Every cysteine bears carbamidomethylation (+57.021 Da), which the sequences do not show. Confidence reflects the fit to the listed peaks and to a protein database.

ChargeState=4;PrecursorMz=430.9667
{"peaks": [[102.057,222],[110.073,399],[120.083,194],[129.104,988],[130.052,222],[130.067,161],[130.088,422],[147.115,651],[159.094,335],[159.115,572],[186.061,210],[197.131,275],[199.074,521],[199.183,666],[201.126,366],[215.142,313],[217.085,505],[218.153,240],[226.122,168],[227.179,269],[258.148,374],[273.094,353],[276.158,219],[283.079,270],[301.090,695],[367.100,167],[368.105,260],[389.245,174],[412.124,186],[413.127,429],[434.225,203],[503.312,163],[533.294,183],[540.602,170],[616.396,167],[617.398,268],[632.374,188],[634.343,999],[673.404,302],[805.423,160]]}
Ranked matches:
1. TDKEGTFHTEWLEK	90%
Elemental formula: C77H113N19O26 | Matched intensity: 39% | Bond coverage: 6 of 13 | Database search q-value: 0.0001 | Source protein: 6-phosphogluconate dehydrogenase, decarboxylating (gndA, A0A1D2LDY5) | Taxon: Brochothrix thermosphacta | Residues the ladder does not order: K3-H8, T9-W11
Peaks accounted for:
102.06 → immonium E
110.07 → immonium H
120.08 → immonium F
129.10 → y1-H2O+
130.09 → y1-NH3+
147.12 → y1+
159.09 → immonium W
199.07 → b2-H2O+
217.09 → b2+
258.15 → y2-H2O+
276.16 → y2+
389.25 → y3+
540.60 → y13+++
805.42 → y6+

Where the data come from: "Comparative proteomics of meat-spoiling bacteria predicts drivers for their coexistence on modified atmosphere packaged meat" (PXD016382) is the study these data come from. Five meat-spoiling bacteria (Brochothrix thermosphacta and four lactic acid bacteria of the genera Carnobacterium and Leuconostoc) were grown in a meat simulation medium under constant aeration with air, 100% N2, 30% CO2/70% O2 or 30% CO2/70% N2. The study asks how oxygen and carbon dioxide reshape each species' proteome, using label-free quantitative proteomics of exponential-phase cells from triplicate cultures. Proteins were cut into peptides with trypsin. Note that the data were acquired on Q Exactive HF-X with HCD fragmentation.